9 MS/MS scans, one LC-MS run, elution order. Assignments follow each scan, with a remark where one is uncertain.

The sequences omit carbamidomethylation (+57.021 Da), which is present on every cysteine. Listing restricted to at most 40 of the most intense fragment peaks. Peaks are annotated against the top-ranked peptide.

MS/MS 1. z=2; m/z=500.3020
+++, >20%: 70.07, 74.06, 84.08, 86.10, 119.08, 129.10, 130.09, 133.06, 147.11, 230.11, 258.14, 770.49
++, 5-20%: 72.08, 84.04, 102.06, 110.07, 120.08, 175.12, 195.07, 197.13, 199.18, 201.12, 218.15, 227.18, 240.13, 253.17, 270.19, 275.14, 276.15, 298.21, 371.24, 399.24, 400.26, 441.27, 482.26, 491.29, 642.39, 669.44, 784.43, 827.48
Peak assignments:
| m/z | ion |
|---|---|
| 147.11 | y1 |
| 129.10 | y1-H2O |
| 130.09 | y1-NH3 |
| 240.13 | b2-NH3 |
| 491.29 | prec-H2O++ |
| 72.08 | immonium V |
| 84.04 | immonium Q-NH3 |
| 84.08 | immonium K-NH3 |
| 86.10 | immonium L/I |
ID: QKQQLQVK
Match probability: 0.60

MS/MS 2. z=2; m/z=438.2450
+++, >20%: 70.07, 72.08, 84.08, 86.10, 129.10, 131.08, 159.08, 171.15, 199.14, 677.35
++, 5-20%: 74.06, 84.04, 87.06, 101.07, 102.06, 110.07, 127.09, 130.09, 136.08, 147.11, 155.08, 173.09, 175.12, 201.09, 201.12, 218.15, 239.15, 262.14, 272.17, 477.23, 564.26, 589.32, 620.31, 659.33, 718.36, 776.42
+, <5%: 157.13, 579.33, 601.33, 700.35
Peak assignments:
| m/z | ion |
|---|---|
| 147.11 | y1 |
| 262.14 | y2 |
| 477.23 | y4 |
| 564.26 | y5 |
| 677.35 | y6 |
| 776.42 | y7 |
| 199.14 | b2 |
| 129.10 | y1-H2O |
| 130.09 | y1-NH3 |
| 171.15 | a2 |
| 201.12 | int LS |
| 72.08 | immonium V |
| 84.04 | immonium Q-NH3 |
| 84.08 | immonium K-NH3 |
| 86.10 | immonium L/I |
| 101.07 | immonium Q |
ID: VVLSSQDK
Match probability: 0.99

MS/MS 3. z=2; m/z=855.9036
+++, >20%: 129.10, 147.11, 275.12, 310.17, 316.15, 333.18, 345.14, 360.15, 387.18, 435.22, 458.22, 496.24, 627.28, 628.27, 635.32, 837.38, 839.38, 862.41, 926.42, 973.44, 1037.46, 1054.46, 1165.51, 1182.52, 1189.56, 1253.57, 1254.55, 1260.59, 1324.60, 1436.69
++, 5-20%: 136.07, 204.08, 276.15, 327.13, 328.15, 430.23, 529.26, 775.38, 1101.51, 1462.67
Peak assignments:
| m/z | ion |
|---|---|
| 147.11 | y1 |
| 435.22 | y4 |
| 635.32 | y6 |
| 839.38 | y8 |
| 926.42 | y9 |
| 1182.52 | y11 |
| 1253.57 | y12 |
| 1324.60 | y13 |
| 316.15 | b3 |
| 387.18 | b4 |
| 458.22 | b5 |
| 529.26 | b6 |
| 129.10 | y1-H2O |
| 1037.46 | y10-NH3 |
| 1165.51 | y11-NH3 |
| 430.23 | a5 |
ID: SDIAAAQQSGM(ox)SLSNSK
Match probability: 0.99

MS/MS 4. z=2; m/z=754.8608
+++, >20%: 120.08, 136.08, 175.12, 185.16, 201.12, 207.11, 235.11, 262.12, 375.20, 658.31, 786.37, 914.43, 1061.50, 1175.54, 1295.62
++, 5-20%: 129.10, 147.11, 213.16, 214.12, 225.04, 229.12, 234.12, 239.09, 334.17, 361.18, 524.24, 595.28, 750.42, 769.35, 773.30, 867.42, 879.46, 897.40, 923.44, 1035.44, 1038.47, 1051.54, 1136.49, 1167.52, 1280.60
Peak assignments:
| m/z | ion |
|---|---|
| 147.11 | y1 |
| 923.44 | y8 |
| 1038.47 | y9 |
| 1167.52 | y10 |
| 1280.60 | y11 |
| 229.12 | b2 |
| 129.10 | y1-H2O |
| 201.12 | a2 |
| 120.08 | immonium F |
ID: EVLEDFAEDGEKK
Match probability: 0.90

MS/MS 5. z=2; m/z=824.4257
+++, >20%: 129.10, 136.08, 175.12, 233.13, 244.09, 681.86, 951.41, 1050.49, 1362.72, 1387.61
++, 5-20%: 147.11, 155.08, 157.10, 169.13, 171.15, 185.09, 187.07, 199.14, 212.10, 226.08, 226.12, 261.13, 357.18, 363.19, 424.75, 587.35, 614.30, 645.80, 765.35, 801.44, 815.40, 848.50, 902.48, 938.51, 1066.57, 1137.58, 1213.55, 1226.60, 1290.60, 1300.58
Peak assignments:
| m/z | ion |
|---|---|
| 175.12 | y1 |
| 587.35 | y5 |
| 801.44 | y7 |
| 938.51 | y8 |
| 1066.57 | y10 |
| 1362.72 | y14 |
| 681.86 | y14++ |
| 187.07 | b2 |
| 226.12 | int PGA |
ID: EGVPGAAGAHVDGELLR
Match probability: 0.99

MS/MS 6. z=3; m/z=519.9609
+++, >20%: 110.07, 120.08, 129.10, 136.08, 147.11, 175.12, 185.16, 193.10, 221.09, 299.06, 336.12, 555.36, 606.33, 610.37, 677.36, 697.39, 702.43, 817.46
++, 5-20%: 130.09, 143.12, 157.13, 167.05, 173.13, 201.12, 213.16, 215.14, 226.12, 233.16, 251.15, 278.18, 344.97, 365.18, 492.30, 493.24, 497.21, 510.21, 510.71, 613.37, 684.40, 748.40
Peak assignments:
| m/z | ion |
|---|---|
| 147.11 | y1 |
| 365.18 | y3 |
| 493.24 | y4 |
| 606.33 | y5 |
| 677.36 | y6 |
| 748.40 | y7 |
| 213.16 | b2 |
| 697.39 | b8 |
| 129.10 | y1-H2O |
| 130.09 | y1-NH3 |
| 613.37 | y6-CH4SO |
| 684.40 | y7-CH4SO |
| 185.16 | a2 |
ID: VIIEGGGALAALQAM(ox)K
Match probability: 0.99

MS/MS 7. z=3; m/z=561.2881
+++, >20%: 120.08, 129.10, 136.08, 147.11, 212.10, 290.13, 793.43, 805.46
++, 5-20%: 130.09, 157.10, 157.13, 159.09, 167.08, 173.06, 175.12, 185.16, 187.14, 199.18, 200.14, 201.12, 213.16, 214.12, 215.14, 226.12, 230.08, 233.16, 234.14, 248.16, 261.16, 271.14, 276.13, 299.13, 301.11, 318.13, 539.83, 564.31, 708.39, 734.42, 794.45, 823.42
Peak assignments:
| m/z | ion |
|---|---|
| 147.11 | y1 |
| 248.16 | y2 |
| 708.39 | y6 |
| 823.42 | y7 |
| 201.12 | b2 |
| 129.10 | y1-H2O |
| 130.09 | y1-NH3 |
| 301.11 | int NAD |
| 120.08 | immonium F |
ID: LSQTFPNADFAEITK
Match probability: 0.90

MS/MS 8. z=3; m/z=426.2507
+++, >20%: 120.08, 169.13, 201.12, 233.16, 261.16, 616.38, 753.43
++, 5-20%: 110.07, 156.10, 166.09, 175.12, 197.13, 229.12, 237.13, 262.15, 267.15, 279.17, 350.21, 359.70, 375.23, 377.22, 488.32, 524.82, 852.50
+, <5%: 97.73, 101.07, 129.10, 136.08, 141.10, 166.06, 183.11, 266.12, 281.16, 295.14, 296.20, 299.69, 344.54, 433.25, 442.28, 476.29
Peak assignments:
| m/z | ion |
|---|---|
| 175.12 | y1 |
| 262.15 | y2 |
| 375.23 | y3 |
| 488.32 | y4 |
| 616.38 | y5 |
| 753.43 | y6 |
| 377.22 | y6++ |
| 852.50 | y7 |
| 476.29 | y8++ |
| 524.82 | y9++ |
| 350.21 | y9+++ |
| 229.12 | b2 |
| 299.69 | y5-H2O++ |
| 201.12 | a2 |
| 296.20 | int PVV |
| 433.25 | int PVVH |
| 101.07 | immonium Q |
| 110.07 | immonium H |
ID: DIPVVHQLLSR
Match probability: 0.99

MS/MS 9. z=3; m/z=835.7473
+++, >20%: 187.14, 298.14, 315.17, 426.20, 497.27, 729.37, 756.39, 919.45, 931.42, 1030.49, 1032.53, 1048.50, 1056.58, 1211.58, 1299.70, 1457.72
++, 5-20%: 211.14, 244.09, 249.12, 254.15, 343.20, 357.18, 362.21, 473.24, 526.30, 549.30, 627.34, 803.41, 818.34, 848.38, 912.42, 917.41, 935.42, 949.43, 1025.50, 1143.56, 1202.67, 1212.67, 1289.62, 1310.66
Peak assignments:
| m/z | ion |
|---|---|
| 526.30 | y4 |
| 627.34 | y5 |
| 756.39 | y6 |
| 919.45 | y7 |
| 1032.53 | y8 |
| 1289.62 | y10 |
| 1457.72 | y12 |
| 729.37 | y12++ |
| 211.14 | b2 |
| 473.24 | b4 |
| 848.38 | b7 |
| 949.43 | b8 |
| 1048.50 | b9 |
| 1143.56 | y9-NH3 |
| 931.42 | b8-H2O |
| 1030.49 | b9-H2O |
| 298.14 | int PAE |
| 426.20 | int PAEQ |
ID: IPFDLM(ox)DTVPAEQLYETHLEK
Match probability: 0.98

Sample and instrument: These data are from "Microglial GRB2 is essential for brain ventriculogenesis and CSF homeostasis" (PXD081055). Sample from Mus musculus. The digesting enzyme was trypsin. Run on Q Exactive Plus, fragmented with HCD.